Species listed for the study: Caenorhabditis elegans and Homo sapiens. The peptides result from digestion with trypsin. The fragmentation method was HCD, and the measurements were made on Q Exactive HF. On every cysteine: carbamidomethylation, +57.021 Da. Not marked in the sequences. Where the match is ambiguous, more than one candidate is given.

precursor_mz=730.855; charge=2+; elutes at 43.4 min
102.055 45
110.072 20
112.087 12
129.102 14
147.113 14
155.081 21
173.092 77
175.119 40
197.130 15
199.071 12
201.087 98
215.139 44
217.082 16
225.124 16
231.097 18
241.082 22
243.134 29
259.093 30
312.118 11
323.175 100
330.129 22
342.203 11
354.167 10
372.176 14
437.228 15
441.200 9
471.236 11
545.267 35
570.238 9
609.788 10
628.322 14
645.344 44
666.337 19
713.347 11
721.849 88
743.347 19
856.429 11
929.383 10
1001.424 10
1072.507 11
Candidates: {"ELESELDGEQRR": 0.99}
Chemical formula: C58H97N19O25; Theoretical neutral mass: 1459.6903 Da; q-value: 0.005; Measured neutral mass: 1459.695 Da
Explained peaks:
102.055 45 a(1)
110.072 20 ?
112.087 12 imm R-17
129.102 14 ?
147.113 14 ?
155.081 21 ?
173.092 77 ?
175.119 40 y(1)
197.130 15 ?
199.071 12 int ES-18
201.087 98 ?
215.139 44 a(2)
217.082 16 int ES
225.124 16 b(2)-18
231.097 18 ?
241.082 22 ?
243.134 29 b(2)
259.093 30 ?
312.118 11 ?
323.175 100 ?
330.129 22 ?
342.203 11 ?
354.167 10 b(3)-18
372.176 14 b(3)
437.228 15 y(7)^2
441.200 9 b(4)-18
471.236 11 ?
545.267 35 y(9)^2
570.238 9 b(5)-18
609.788 10 y(10)^2
628.322 14 y(5)-17
645.344 44 y(5)
666.337 19 y(11)^2
713.347 11 ?
721.849 88 prec-18^2
743.347 19 y(6)-17
856.429 11 y(7)-17
929.383 10 ?
1001.424 10 ?
1072.507 11 y(9)-17